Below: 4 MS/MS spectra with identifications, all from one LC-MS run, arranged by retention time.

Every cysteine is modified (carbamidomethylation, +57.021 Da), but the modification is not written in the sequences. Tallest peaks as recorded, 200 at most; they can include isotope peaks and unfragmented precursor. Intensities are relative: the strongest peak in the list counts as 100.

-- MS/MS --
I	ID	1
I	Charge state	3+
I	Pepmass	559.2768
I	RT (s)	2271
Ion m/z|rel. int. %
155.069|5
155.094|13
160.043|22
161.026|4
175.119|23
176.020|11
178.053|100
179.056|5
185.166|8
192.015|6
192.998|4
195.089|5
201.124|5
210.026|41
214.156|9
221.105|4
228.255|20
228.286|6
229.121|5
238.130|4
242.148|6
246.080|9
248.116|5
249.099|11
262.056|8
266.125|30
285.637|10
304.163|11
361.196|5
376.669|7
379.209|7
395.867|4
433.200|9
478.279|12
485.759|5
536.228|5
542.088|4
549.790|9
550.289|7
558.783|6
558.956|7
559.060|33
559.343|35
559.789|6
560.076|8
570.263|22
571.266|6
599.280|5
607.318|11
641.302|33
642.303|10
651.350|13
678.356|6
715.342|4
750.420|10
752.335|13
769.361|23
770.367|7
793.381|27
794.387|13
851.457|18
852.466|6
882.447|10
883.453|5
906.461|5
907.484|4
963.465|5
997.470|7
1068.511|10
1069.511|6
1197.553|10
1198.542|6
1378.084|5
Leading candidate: HQLVEADIQAHEER with an M+1 precursor
Match confidence: 90%
Calculated mass: 1673.8121 Da
Fragment ions: y1 (175.119) | y2 (304.163) | y3 (433.200) | y4 (570.263) | y4^2 (285.637) | y5 (641.302) | y6 (769.361) | y7 (882.447) | y8 (997.470) | y9 (1068.511) | y10 (1197.553) | y10^2 (599.280) | b2 (266.125) | b3 (379.209) | b4 (478.279) | b5 (607.318) | b6 (678.356) | b7 (793.381) | b8 (906.461) | y6-NH3 (752.335) | y6-NH3^2 (376.669) | b2-H2O (248.116) | b2-NH3 (249.099) | b3-H2O (361.196) | a2 (238.130) | int QL-CO (214.156) | int QL (242.148) | y4 isotope (571.266) | y5 isotope (642.303) | y6 isotope (770.367) | b7 isotope (794.387) | y7 isotope (883.453) | y9 isotope (1069.511)

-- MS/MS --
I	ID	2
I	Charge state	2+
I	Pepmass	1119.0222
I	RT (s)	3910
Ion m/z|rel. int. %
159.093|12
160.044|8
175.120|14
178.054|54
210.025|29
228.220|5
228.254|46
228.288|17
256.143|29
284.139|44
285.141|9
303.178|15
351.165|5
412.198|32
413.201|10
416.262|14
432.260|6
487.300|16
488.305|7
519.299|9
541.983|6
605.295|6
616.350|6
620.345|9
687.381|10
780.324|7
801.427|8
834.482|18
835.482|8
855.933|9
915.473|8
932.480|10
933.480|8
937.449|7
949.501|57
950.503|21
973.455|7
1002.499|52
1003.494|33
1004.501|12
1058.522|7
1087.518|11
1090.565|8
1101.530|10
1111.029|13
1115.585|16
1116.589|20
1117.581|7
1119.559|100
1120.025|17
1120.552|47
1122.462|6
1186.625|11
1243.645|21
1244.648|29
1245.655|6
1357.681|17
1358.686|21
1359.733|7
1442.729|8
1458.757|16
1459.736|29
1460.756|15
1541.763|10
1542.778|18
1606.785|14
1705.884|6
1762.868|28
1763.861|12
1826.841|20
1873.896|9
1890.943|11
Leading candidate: PWQGYM[Oxidation]TNGAISNNAEAIQR
Match confidence: 99%
Calculated mass: 2236.0331 Da
Fragment ions: y1 (175.120) | y2 (303.178) | y3 (416.262) | y4 (487.300) | y5 (616.350) | y6 (687.381) | y7 (801.427) | y8 (915.473) | y9 (1002.499) | y10 (1115.585) | y11 (1186.625) | y12 (1243.645) | y13 (1357.681) | y14 (1458.757) | b2 (284.139) | b3 (412.198) | b10 (1122.462) | y15-CH4SO (1541.763) | a2 (256.143) | immonium W (159.093) | b2 isotope (285.141) | b3 isotope (413.201) | y4 isotope (488.305) | y9 isotope (1003.494) | y9 2nd isotope (1004.501) | y10 isotope (1116.589) | y12 isotope (1244.648) | y12 2nd isotope (1245.655) | y13 isotope (1358.686)

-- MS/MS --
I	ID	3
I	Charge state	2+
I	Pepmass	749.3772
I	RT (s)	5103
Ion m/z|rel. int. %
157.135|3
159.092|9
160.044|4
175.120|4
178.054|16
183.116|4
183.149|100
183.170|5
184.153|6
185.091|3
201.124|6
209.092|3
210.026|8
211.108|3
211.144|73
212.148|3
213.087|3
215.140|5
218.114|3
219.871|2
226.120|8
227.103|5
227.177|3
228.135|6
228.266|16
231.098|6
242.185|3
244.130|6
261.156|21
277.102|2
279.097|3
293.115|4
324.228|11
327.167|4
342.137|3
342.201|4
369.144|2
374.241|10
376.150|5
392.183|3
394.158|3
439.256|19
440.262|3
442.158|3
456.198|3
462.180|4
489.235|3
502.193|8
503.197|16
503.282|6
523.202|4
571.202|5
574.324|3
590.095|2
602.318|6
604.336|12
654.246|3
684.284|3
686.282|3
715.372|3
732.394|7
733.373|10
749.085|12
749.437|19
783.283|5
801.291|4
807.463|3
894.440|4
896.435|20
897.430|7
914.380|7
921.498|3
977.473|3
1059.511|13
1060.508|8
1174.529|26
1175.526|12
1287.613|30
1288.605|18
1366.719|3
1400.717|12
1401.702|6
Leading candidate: PLLDYYETELNK
Match confidence: 99%
Calculated mass: 1496.7399 Da
Fragment ions: y2 (261.156) | y3 (374.241) | y4 (503.282) | y5 (604.336) | y6 (733.373) | y7 (896.435) | y8 (1059.511) | y9 (1174.529) | y10 (1287.613) | y11 (1400.717) | b2 (211.144) | b3 (324.228) | b4 (439.256) | b5 (602.318) | y2-NH3 (244.130) | y6-H2O (715.372) | b8-H2O (977.473) | a2 (183.149) | a5 (574.324) | int ET-H2O (213.087) | int LL (227.177) | int LN (228.135) | int ET (231.098) | int DY (279.097) | int YE (293.115) | int LLD (342.201) | int LDY (392.183) | int DYY (442.158) | int YETE (523.202) | int DYYE (571.202) | a2 isotope (184.153) | b2 isotope (212.148) | b4 isotope (440.262) | y8 isotope (1060.508) | y9 isotope (1175.526)

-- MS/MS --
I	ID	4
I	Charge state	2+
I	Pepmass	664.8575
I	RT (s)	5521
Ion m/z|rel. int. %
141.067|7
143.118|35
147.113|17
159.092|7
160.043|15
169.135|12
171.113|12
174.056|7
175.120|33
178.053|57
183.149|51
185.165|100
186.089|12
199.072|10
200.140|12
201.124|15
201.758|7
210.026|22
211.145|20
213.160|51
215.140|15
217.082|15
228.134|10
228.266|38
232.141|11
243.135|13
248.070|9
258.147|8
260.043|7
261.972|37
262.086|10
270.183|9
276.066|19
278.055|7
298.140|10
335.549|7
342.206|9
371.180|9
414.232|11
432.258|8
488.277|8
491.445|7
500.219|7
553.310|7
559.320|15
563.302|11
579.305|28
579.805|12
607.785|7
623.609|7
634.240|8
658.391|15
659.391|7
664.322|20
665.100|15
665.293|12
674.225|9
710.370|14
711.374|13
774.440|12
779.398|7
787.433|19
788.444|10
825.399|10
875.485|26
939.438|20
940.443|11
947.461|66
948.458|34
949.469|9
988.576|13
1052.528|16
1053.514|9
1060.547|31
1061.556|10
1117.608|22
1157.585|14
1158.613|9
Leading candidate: GLPLCEVAEIAR with an M+1 precursor
Match confidence: 99%
Calculated mass: 1326.6966 Da
Fragment ions: y1 (175.120) | y4 (488.277) | y5 (559.320) | y6 (658.391) | y7 (787.433) | y8 (947.461) | y9 (1060.547) | y10^2 (579.305) | b2 (171.113) | a2 (143.118) | int PLCE (500.219) | y10^2 isotope (579.805) | y6 isotope (659.391) | y8 isotope (948.458) | y8 2nd isotope (949.469) | y9 isotope (1061.556)

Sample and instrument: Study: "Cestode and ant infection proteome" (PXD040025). The analysed material came from Temnothorax nylanderi. Protease: trypsin. Spectra from Q Exactive HF, fragmentation method HCD.